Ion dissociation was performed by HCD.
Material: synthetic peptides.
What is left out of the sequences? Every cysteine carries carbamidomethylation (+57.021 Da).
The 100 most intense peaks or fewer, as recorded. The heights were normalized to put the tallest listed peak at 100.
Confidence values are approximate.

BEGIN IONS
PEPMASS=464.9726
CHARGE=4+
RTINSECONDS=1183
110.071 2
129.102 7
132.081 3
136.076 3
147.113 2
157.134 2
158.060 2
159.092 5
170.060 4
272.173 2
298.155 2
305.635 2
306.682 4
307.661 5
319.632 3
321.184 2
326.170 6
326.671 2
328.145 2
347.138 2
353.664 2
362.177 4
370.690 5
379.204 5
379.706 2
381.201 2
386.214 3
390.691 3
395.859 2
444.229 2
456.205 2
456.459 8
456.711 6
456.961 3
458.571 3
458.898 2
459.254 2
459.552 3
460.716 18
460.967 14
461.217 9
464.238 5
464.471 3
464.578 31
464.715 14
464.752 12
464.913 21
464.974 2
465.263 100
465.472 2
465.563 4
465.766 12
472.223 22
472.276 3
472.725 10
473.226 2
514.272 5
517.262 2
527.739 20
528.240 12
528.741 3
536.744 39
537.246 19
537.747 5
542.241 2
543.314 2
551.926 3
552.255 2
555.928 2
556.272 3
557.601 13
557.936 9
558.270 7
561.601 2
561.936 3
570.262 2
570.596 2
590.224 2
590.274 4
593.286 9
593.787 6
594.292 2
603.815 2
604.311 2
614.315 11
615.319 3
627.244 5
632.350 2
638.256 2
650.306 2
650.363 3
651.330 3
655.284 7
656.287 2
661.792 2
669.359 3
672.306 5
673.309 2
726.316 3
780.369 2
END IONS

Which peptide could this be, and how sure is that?
WKDQNIEYEHQNPR (0.99)

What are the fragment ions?
272.17 y2 +PR | 386.21 y3 +N | 514.27 y4 +Q | 651.33 y5 +H | 326.17 y5²⁺ | 780.37 y6 +E | 390.69 y6²⁺ | 472.22 y7²⁺ +Y | 536.74 y8²⁺ +E | 593.29 y9²⁺ +I | 395.86 y9³⁺ | 650.31 y10²⁺ +N | 557.60 y13³⁺ +KDQ | 672.31 b5 | 527.74 y8-H2O²⁺ | 298.16 b2-NH3 | 655.28 b5-NH3 | 328.15 b5-NH3²⁺ | 460.72 parent-NH3⁴⁺ | 464.97 parent⁴⁺ | 110.07 imm(H) | 136.08 imm(Y) | 159.09 imm(W) | 326.67 y5²⁺+i | 460.97 parent-NH3⁴⁺+i | 461.22 parent-NH3⁴⁺+2i | 472.73 y7²⁺+i | 473.23 y7²⁺+2i | 528.24 y8-H2O²⁺+i | 528.74 y8-H2O²⁺+2i | 537.25 y8²⁺+i | 537.75 y8²⁺+2i | 557.94 y13³⁺+i | 558.27 y13³⁺+2i | 593.79 y9²⁺+i | 594.29 y9²⁺+2i | 656.29 b5-NH3+i | 673.31 b5+i

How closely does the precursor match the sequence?
Calculation gives m/z 464.9723, hence an error of +0.6 ppm.

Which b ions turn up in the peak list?
b5.

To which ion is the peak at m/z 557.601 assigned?
That's y13³⁺ at m/z 557.601, in other words the last 13 residues (KDQNIEYEHQNPR), charge 3+.

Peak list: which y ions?
y2, y3, y4, y5, y6, y7, y8, y9, y10 and y13.